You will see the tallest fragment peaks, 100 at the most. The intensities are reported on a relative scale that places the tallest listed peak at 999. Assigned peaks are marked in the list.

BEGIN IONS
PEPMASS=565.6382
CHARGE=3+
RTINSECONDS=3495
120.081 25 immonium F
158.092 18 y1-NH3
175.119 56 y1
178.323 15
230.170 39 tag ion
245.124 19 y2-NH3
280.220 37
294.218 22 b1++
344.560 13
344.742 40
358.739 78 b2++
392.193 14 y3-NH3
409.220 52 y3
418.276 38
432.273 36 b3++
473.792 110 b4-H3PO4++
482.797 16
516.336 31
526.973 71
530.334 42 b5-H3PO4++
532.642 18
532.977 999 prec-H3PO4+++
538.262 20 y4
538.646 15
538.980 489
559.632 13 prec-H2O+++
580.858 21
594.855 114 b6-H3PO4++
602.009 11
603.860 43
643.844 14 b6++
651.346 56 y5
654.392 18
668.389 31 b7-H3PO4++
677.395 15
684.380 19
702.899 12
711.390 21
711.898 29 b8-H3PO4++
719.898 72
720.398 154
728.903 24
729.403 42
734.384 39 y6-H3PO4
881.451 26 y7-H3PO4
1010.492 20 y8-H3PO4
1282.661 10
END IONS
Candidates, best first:
  (tmt)-K(tmt)EFT(ph)LEFSR | 0.99
Modified residues: a TMT 6/10/11-plex tag on the N-terminus, a TMT 6/10/11-plex tag on K1 and phosphorylation on T4; Molecular formula: C69[13C]8H122N15[15N]2O23P; Calculated monoisotopic mass: 1693.8846 Da; Share of listed intensity explained: 60%; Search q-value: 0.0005; Precursor neutral mass: 1693.893 Da; Residues the ladder does not order: F7-S8

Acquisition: The sample originates from Mus musculus. Recorded for this sample: strain: C57BL/6J; material: quadriceps muscle; extract: TiO2 phosphopeptide enrichment (acetyl-lysine flow-through); sex: male; mixed groups: young, aged, aged + Corylin, pooled reference. Protease: trypsin. Instrument | Orbitrap Fusion Lumos.